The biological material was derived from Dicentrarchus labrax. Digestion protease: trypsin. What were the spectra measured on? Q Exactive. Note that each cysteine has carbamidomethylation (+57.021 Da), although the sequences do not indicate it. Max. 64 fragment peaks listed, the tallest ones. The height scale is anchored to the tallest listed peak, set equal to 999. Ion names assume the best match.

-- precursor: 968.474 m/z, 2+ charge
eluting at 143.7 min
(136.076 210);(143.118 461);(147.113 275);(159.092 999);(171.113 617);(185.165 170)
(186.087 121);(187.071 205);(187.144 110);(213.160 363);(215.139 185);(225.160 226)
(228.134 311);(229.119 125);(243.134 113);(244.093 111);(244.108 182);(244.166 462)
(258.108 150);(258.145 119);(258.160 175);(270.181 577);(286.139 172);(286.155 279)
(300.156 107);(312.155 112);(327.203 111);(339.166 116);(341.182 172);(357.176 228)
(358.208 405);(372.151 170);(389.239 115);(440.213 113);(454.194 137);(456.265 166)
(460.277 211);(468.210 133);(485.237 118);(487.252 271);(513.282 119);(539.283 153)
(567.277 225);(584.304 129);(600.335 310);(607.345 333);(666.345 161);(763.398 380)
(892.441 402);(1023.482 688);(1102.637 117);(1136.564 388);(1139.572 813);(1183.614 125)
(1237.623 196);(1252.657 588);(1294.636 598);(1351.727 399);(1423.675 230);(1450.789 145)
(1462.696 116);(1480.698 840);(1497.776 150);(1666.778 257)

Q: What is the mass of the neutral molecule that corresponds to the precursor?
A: The value is 1934.933 Da, the product of (m/z − 1.00728) and 2.

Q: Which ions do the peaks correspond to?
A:
* 147.113 = y1 +K
* 244.166 = y2 +P
* 358.208 = y3 +N
* 487.252 = y4 +E
* 600.335 = y5 +L
* 763.398 = y6 +Y
* 892.441 = y7 +E
* 1023.482 = y8 +M
* 1136.564 = y9 +L
* 1237.623 = y10 +T
* 1294.636 = y11 +G
* 1423.675 = y12 +E
* 1480.698 = y13 +G
* 1666.778 = y14 +W
* 171.113 = b2 +GI
* 270.181 = b3 +V
* 456.265 = b4 +W
* 513.282 = b5 +G
* 341.182 = y3-17
* 1462.696 = y13-18
* 143.118 = a2
* 185.165 = internal-IV-28
* 187.071 = internal-GE
* 187.144 = internal-TL-28
* 213.160 = internal-IV
* 215.139 = internal-TL
* 243.134 = internal-LE
* 244.093 = internal-EN
* 244.108 = internal-WG
* 258.160 = internal-VW-28
* 286.155 = internal-VW
* 339.166 = internal-LEN-18
* 357.176 = internal-LEN
* 136.076 = imm(Y)
* 159.092 = imm(W)

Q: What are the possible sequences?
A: GIVWGEGTLMEYLENPK
Confidence: 90%
Alternative assignments: none close

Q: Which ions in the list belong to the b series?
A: b2, b3, b4 and b5.

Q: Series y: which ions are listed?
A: y1, y2, y3, y4, y5, y6, y7, y8, y9, y10, y11, y12, y13 and y14.

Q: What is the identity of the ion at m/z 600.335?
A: Peak m/z 600.335 -> y5: the last 5 residues (LENPK), charge 1+.

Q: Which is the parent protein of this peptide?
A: Cytochrome c domain-containing protein (LOC127352478, A0A8P4GSW3), residues 57 to 73.